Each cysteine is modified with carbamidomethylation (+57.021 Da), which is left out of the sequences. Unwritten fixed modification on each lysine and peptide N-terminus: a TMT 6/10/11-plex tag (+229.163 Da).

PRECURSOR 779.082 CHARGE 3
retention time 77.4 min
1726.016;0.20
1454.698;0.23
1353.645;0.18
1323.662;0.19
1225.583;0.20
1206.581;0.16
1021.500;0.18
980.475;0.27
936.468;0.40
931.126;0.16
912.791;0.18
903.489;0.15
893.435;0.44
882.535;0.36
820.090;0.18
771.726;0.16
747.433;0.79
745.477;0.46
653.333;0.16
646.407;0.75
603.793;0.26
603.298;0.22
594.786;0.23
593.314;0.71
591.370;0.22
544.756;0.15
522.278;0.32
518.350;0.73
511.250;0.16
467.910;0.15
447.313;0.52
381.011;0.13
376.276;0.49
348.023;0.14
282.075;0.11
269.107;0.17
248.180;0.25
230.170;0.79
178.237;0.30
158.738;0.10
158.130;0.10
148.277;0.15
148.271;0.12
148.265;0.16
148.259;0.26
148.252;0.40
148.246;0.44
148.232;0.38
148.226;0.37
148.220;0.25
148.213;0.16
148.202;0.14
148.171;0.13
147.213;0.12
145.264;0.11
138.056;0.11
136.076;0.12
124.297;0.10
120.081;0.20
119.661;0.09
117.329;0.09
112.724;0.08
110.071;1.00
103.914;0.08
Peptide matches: {"YEAWNQTTVMHVQAAK": "confident, 99%"}
Modified residues: only the fixed ones
Molecular formula: C99[13C]8H165N25[15N]2O29S
Monoisotopic mass: 2334.2196 Da
Matched intensity: 43%
Bond coverage: 10 of 15
Source protein: Acyl-coenzyme A oxidase (ACOX2, A0ABI7YSE2)
Position in protein: 529-544
Fragment ions: 110.071 -> imm. H, 136.076 -> imm. Y, 230.170 -> tag ion, 269.107 -> internal MH, 376.276 -> y1, 447.313 -> y2, 518.350 -> y3, 522.278 -> b2, 593.314 -> b3, 646.407 -> y4, 745.477 -> y5, 882.535 -> y6, 893.435 -> b5, 980.475 -> b15^2, 1021.500 -> b6

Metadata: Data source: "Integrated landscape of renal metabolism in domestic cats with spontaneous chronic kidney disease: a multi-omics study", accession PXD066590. The sample was taken from Felis catus. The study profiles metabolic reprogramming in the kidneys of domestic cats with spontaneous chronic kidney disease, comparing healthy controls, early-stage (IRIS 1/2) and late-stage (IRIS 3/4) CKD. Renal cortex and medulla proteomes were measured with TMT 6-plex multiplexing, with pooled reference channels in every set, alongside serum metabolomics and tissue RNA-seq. Sample details: material: kidney medulla. Proteolysis was carried out with trypsin. Mass spectrometer: Orbitrap Fusion Lumos.